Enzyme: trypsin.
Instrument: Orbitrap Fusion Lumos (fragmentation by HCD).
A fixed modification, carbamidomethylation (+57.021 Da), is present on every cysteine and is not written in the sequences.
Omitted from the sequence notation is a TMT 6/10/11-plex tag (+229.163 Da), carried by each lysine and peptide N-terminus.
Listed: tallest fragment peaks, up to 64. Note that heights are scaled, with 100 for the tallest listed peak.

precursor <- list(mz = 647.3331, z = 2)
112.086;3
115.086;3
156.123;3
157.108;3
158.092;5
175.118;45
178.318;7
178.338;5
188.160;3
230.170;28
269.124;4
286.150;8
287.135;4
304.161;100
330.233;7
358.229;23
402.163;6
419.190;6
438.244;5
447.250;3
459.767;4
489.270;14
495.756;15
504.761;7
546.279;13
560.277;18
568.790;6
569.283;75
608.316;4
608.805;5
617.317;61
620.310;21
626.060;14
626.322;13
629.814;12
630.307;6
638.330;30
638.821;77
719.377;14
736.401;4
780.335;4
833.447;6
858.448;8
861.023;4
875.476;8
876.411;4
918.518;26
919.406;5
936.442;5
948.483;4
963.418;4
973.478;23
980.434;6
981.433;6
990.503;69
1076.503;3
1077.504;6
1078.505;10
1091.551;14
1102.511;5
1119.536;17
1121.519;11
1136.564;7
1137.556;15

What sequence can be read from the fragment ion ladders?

Precursor m/z 647.3331 at 2+ works out to 1292.652 Da neutral mass.

Take water plus a proton (19.018) as the start and read the y series from the C-terminus:
y1 175.118: +156.100 = R
y2 304.161: +129.043 = E
y3 419.190: +115.029 = D
y ion 936.442: +517.252 = residues left unassigned
From: last y ion; to: whole peptide (MH+); difference: 357.22 = Q with the terminal +229.16

b-ion series, N-terminus onward, starting at 1.007 (a proton):
b1 358.229: +357.222 = Q with the terminal +229.16
b2 489.270: +131.041 = M
b3 620.310: +131.040 = M
b4 719.377: +99.067 = V
b5 875.476: +156.099 = R
b6 990.503: +115.027 = D
b7 1119.536: +129.033 = E
Step from the final b ion to the whole peptide (MH+ - H2O): 156.11 = R

Record: peptide QMMVRDER, matched; mass 1292.653 Da, calculated.

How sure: 99%
Peak annotations: 112.086 = immonium R-NH3, 157.108 = y1-H2O, 158.092 = y1-NH3, 175.118 = y1, 230.170 = whole tag, 286.150 = y2-H2O, 287.135 = y2-NH3, 304.161 = y2, 330.233 = a1, 358.229 = b1, 402.163 = y3-NH3, 419.190 = y3, 438.244 = b5²⁺, 489.270 = b2, 495.756 = b6²⁺, 560.277 = b7²⁺, 620.310 = b3, 638.330 = p-H2O²⁺, 638.821 = p-NH3²⁺, 719.377 = b4, 858.448 = b5-NH3, 875.476 = b5, 919.406 = y7-NH3, 936.442 = y7, 973.478 = b6-NH3, 990.503 = b6, 1091.551 = a7, 1102.511 = b7-NH3, 1119.536 = b7